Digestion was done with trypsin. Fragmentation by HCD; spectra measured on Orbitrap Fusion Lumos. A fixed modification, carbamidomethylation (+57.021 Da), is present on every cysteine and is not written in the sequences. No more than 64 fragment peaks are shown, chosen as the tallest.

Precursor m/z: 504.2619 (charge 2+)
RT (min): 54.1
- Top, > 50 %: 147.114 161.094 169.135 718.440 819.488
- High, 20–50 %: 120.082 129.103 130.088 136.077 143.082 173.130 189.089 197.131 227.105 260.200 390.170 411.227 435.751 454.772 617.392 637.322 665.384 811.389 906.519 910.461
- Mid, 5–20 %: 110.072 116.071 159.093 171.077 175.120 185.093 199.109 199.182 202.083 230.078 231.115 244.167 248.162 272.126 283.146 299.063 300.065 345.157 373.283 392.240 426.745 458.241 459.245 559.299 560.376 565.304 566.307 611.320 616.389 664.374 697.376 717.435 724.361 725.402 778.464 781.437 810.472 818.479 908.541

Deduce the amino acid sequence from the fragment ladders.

The precursor's neutral mass is 1006.509 Da, given m/z 504.2619 and charge 2+.

y ladder (C-terminus first), start = water + proton (19.018):
y1 147.114: +128.096 = K
y2 248.162: +101.048 = T
y3 411.227: +163.065 = Y
y5 637.322: +226.095 = possibly E + P
y6 724.361: +87.039 = S
y7 811.389: +87.028 = S
y8 910.461: +99.072 = V
Last y ion to whole peptide (MH+): 97.06 = P

From these steps alone: PVSS[226.095 Da]YTK.

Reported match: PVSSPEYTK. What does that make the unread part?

226.095 = PE (calculated 226.095)
Total: 1006.497 Da calculated, 1006.509 Da from the precursor.

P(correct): 0.99
Ion assignments: 147.114 y1, 248.162 y2, 411.227 y3, 637.322 y5, 724.361 y6, 811.389 y7, 910.461 y8, 197.131 b2, 129.103 y1-H2O, 130.088 y1-NH3, 169.135 a2, 272.126 internal SSP, 390.170 internal PEY, 136.077 imm Y